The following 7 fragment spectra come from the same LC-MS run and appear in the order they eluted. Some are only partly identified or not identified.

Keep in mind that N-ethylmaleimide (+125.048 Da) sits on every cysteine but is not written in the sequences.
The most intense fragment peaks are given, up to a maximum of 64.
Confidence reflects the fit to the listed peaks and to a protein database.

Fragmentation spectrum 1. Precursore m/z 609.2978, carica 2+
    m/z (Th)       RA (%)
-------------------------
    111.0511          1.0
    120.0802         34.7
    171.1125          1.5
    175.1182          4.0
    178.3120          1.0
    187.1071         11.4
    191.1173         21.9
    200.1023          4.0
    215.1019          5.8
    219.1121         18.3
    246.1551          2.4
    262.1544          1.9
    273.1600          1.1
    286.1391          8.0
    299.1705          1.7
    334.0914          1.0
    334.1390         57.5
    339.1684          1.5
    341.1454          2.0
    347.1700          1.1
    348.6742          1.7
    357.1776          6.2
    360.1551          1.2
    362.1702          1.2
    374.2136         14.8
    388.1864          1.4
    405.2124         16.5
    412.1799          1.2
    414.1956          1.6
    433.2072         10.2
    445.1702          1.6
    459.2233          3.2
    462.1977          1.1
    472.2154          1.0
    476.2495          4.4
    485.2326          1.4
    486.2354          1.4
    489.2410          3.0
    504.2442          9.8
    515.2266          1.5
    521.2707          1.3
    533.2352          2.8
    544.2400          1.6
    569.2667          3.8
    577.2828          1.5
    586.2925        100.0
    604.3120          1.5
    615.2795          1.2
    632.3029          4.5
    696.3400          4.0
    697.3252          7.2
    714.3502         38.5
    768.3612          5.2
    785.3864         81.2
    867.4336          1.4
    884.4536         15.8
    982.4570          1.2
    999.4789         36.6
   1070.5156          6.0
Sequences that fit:
- FADVAQPDQAR | very strong
Order taken from the database: none
Assignments: 120.08 = imm(F), 171.11 = int. VA, 175.12 = y(1), 187.11 = int. DV-CO, 191.12 = a(2), 200.10 = int. AQ, 215.10 = int. DV, 219.11 = b(2), 246.16 = y(2), 286.14 = int. ADV, 299.17 = int. VAQ, 334.14 = b(3), 341.15 = int. QPD, 348.67 = y(6)-H2O(2+), 357.18 = int. ADVA, 374.21 = y(3), 405.21 = a(4), 412.18 = int. AQPD, 414.20 = int. DVAQ, 433.21 = b(4), 472.22 = y(4)-NH3, 476.25 = a(5), 486.24 = b(5)-H2O, 489.24 = y(4), 504.24 = b(5), 569.27 = y(5)-NH3, 586.29 = y(5), 615.28 = b(6)-NH3, 632.30 = b(6), 696.34 = y(6)-H2O, 697.33 = y(6)-NH3, 714.35 = y(6), 768.36 = y(7)-NH3, 785.39 = y(7), 867.43 = y(8)-NH3, 884.45 = y(8), 982.46 = y(9)-NH3, 999.48 = y(9), 1070.52 = y(10)

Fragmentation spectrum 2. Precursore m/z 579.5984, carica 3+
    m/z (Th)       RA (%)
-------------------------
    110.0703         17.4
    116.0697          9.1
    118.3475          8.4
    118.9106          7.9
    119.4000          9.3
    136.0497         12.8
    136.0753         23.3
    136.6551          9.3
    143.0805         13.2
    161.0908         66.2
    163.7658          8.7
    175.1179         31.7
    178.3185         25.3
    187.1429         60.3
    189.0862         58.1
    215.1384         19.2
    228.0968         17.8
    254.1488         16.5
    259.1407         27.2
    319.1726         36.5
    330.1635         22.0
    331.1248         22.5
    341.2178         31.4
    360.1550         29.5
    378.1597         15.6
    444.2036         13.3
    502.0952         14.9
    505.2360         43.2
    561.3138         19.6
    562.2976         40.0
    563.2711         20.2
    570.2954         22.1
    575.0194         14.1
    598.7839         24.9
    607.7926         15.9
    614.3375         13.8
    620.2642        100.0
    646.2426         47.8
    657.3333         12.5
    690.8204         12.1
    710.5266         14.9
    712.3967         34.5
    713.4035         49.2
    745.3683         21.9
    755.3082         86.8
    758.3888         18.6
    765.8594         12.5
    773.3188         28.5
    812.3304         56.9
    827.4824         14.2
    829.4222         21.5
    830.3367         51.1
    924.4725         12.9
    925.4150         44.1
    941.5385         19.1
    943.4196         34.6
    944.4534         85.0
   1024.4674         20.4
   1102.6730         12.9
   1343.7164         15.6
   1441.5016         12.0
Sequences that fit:
- TSGNYATVIGH(ox)DADSGR | moderate
Assignments: 110.07 = imm(H), 136.08 = imm(Y), 161.09 = a(2), 175.12 = y(1), 189.09 = b(2), 228.10 = b(3)-H2O, 319.17 = y(3), 331.12 = int. ADSG, 360.16 = b(4), 378.16 = y(7)-H2O(2+), 505.24 = y(5), 563.27 = y(11)-H2O(2+), 598.78 = y(12)-H2O(2+), 607.79 = y(12)(2+), 620.26 = y(6), 755.31 = y(7)-H2O, 765.86 = y(15)-H2O(2+), 773.32 = y(7), 812.33 = y(8)-H2O, 830.34 = y(8), 925.42 = y(9)-H2O, 943.42 = y(9), 1024.47 = y(10)-H2O

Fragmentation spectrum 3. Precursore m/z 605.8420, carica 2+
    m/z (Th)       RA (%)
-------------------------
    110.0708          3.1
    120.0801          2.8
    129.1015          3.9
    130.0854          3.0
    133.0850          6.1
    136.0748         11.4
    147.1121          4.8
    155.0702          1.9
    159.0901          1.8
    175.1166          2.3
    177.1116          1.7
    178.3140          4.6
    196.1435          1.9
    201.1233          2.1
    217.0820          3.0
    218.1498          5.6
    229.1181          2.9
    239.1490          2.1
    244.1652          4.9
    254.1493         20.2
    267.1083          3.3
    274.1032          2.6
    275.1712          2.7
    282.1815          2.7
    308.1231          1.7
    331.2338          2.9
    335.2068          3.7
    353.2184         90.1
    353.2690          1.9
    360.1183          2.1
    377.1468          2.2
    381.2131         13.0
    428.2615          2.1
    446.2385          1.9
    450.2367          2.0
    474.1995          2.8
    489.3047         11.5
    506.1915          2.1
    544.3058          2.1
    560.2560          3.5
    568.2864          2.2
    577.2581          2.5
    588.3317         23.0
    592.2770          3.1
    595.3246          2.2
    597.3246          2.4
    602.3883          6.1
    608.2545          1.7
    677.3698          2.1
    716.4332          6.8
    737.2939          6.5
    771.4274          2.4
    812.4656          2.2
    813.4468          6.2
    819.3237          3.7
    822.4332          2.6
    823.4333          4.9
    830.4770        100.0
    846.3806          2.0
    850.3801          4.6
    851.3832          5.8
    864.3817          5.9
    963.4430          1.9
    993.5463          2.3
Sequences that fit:
- AD(-h2o)LVNNLGTIAK | strong
Order taken from the database: A1-V4, G8-T9
Assignments: 129.10 = y(1)-H2O, 130.09 = y(1)-NH3, 147.11 = y(1), 201.12 = y(2)-NH3, 218.15 = y(2), 254.15 = a(3), 331.23 = y(3), 353.22 = a(4), 381.21 = b(4), 489.30 = y(5), 592.28 = b(6)-NH3, 597.32 = prec-NH3(2+), 602.39 = y(6), 716.43 = y(7), 812.47 = y(8)-H2O, 813.45 = y(8)-NH3, 830.48 = y(8), 993.55 = b(10)

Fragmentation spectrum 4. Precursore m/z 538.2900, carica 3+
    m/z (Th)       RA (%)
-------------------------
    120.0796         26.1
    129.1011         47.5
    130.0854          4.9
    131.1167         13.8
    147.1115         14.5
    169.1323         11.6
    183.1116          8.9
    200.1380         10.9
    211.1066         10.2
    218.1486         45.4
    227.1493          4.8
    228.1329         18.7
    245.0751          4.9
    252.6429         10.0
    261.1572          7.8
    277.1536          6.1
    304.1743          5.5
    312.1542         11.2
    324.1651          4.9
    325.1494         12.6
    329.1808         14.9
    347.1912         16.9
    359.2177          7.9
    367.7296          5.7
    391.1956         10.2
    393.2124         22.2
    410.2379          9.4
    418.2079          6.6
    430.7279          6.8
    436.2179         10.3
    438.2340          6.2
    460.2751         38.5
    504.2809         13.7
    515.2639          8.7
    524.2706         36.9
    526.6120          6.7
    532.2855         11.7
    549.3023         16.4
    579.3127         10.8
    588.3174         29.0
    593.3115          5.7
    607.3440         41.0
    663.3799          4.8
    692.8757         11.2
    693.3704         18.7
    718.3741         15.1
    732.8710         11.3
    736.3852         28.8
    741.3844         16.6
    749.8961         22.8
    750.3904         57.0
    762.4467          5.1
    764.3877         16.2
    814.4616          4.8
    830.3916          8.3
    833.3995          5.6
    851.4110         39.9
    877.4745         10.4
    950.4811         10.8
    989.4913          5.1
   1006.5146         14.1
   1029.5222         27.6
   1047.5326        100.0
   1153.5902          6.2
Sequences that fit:
- LNN(-nh3)LKPVDEFLEAK | moderate
Assignments: 120.08 = imm(F), 129.10 = y(1)-H2O, 130.09 = y(1)-NH3, 147.11 = y(1), 200.14 = a(2), 211.11 = b(2)-NH3, 218.15 = y(2), 228.13 = b(2), 245.08 = int. DE, 261.16 = int. FL, 304.17 = y(5)(2+), 312.15 = int. PVD, 325.15 = b(3), 329.18 = y(3)-H2O, 347.19 = y(3), 410.24 = a(4), 430.73 = b(8)-NH3(2+), 438.23 = b(4), 460.28 = y(4), 515.26 = y(9)-H2O(2+), 524.27 = y(9)(2+), 532.29 = prec-H2O(3+), 549.30 = b(5)-NH3, 579.31 = y(10)-H2O(2+), 588.32 = y(10)(2+), 607.34 = y(5), 663.38 = b(6), 693.37 = y(12)(2+), 718.37 = y(6)-H2O, 736.39 = y(6), 741.38 = y(13)-H2O(2+), 750.39 = y(13)(2+), 762.45 = b(7), 833.40 = y(7)-H2O, 851.41 = y(7), 877.47 = b(8), 950.48 = y(8), 989.49 = b(9)-NH3, 1006.51 = b(9), 1029.52 = y(9)-H2O, 1047.53 = y(9), 1153.59 = b(10)

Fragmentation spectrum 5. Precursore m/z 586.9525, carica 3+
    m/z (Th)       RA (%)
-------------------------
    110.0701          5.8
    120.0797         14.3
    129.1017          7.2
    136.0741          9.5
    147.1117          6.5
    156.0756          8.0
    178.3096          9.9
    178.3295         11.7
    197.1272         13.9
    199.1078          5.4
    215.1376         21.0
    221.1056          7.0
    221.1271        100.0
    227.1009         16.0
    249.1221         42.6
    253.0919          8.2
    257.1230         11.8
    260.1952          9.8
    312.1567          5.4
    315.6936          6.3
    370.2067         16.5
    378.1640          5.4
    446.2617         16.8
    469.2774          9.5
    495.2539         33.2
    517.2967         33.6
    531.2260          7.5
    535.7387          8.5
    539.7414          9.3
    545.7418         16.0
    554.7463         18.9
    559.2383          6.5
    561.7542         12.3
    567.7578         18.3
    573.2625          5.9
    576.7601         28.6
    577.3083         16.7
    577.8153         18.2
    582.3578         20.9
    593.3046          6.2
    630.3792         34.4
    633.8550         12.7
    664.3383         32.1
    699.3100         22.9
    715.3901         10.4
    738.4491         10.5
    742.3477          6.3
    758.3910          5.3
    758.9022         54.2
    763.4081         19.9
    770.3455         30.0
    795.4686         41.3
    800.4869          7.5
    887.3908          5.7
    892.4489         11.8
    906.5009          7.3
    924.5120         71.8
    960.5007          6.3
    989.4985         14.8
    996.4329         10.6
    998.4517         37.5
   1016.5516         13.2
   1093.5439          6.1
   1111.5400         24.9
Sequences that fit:
- DHIEGFAPEVAW(diox)VTR | strong
Order taken from the database: D1-H2, I3-F6, W12-V13, T14-R15
Assignments: 110.07 = imm(H), 120.08 = imm(F), 253.09 = b(2), 495.25 = y(8)(2+), 593.30 = y(4), 664.34 = y(5), 699.31 = b(6), 742.35 = b(13)(2+), 763.41 = y(6), 770.35 = b(7), 892.45 = y(7), 989.50 = y(8), 996.43 = b(9)

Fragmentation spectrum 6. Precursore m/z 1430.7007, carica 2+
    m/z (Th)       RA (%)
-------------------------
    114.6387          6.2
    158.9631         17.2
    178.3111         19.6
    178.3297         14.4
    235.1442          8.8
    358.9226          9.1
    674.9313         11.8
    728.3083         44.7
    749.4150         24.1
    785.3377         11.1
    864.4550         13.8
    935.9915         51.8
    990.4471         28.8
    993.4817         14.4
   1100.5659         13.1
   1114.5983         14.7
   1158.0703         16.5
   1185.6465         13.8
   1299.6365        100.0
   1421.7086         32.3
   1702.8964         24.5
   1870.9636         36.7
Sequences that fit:
- YVPADDLTDPAPATTFAHLDATTTLSR | strong
Order taken from the database: Y1-V2, P3-D5, L7-T8, P10-A11, P12-A17, H18-L19, A21-R27
Assignments: 235.14 = a(2), 749.42 = y(7), 864.46 = y(8), 935.99 = y(18)(2+), 990.45 = b(9), 993.48 = y(19)(2+), 1100.57 = y(21)(2+), 1114.60 = y(10), 1158.07 = y(22)(2+), 1299.64 = y(25)(2+), 1421.71 = prec-H2O(2+), 1702.90 = y(16), 1870.96 = y(18)

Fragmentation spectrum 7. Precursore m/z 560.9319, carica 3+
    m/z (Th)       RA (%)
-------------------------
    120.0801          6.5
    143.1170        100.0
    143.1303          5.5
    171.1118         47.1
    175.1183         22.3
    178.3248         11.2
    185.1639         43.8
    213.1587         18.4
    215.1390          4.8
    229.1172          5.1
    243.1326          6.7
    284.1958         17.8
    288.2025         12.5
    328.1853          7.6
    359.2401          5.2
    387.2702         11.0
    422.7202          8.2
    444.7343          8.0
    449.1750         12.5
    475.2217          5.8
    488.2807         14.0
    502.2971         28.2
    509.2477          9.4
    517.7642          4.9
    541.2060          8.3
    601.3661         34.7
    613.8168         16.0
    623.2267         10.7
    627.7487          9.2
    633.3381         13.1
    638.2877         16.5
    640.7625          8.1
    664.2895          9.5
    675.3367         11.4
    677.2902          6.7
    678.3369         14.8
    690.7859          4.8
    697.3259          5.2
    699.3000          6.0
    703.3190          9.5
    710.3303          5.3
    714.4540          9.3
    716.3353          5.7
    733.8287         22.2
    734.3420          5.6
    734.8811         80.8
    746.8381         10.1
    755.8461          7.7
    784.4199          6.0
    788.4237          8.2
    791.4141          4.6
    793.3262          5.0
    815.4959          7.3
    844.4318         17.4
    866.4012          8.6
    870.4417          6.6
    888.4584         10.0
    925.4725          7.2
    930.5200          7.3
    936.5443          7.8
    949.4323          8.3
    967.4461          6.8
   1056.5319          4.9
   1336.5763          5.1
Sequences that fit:
- AVLVDLEPGTMDVIR with an iron(III) ion in place of three protons (+52.911 Da) (unlocalised) | strong
Assignments: 143.12 = a(2), 171.11 = b(2), 175.12 = y(1), 284.20 = b(3), 288.20 = y(2), 328.19 = int. DVI, 387.27 = y(3), 444.73 = y(8)(2+), 502.30 = y(4), 633.34 = y(5), 640.76 = y(11)-H2O(2+), 664.29 = b(6), 690.79 = y(12)-NH3(2+), 699.30 = y(12)(2+), 746.84 = y(13)-H2O(2+), 755.85 = y(13)(2+), 791.41 = y(7), 793.33 = b(7), 870.44 = y(8)-H2O, 888.46 = y(8)

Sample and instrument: The study's record names Yarrowia lipolytica and Rhodotorula toruloides. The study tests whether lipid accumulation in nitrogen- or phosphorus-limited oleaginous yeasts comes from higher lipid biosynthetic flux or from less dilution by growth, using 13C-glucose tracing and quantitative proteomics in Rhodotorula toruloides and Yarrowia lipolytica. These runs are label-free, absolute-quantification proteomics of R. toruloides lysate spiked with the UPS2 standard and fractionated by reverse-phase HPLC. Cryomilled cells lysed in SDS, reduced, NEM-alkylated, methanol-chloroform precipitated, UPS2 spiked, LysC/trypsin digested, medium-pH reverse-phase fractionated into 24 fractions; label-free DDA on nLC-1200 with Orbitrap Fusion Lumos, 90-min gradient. Sample conditions: strain: IFO0880; material: cells; method: label-free data-dependent acquisition, Orbitrap Fusion Lumos. Protease used: trypsin. Frag. method: HCD.